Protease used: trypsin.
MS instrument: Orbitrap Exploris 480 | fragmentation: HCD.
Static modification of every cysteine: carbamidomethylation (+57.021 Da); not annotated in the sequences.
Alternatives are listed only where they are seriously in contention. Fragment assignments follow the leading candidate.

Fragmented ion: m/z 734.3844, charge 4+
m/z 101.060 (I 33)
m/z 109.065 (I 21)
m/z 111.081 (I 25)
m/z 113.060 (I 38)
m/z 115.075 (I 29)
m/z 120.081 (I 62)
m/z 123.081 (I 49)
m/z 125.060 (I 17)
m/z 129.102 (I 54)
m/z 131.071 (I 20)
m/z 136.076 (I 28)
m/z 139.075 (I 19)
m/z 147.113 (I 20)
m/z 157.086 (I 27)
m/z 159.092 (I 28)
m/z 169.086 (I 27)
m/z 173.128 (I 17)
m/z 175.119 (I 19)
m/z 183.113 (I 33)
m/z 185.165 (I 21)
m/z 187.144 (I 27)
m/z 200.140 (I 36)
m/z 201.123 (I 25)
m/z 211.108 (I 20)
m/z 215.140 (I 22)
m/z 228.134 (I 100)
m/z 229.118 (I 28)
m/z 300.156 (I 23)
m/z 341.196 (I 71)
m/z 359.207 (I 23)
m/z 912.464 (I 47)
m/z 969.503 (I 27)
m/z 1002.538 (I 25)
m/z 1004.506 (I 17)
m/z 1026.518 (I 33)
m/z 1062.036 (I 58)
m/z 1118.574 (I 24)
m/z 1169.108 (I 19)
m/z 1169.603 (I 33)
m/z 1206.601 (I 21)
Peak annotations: {"y1 +K": 147.113, "y8": 1004.506, "y10 +TT": 1206.601, "y15^2": 912.464, "y17^2 +DI": 1026.518, "y18^2 +A": 1062.036, "y19^2 +L": 1118.574, "y20^2 +T": 1169.108, "b2 +LN": 228.134, "y1-18": 129.102, "b2-17": 211.108, "a2": 200.140, "internal LDA": 300.156, "immonium F": 120.081, "immonium W": 159.092, "y20^2 isotope": 1169.603}
Possible identities:
#1 LNLDAATLADIFNDKITTWDDEAIKK	good
Chemical formula: C131H208N32O44
Share of listed intensity explained: 47%
Bond coverage: 9 of 25
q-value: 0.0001
Protein match: Phosphate-binding protein (pstS, A0ABY3H6U9)
Protein positions: 153-178
Observed mass: 2933.508 Da
Order not fixed by the main ion series: L1-N2, L3-A6, D10-I11, F12-I16, W19-K25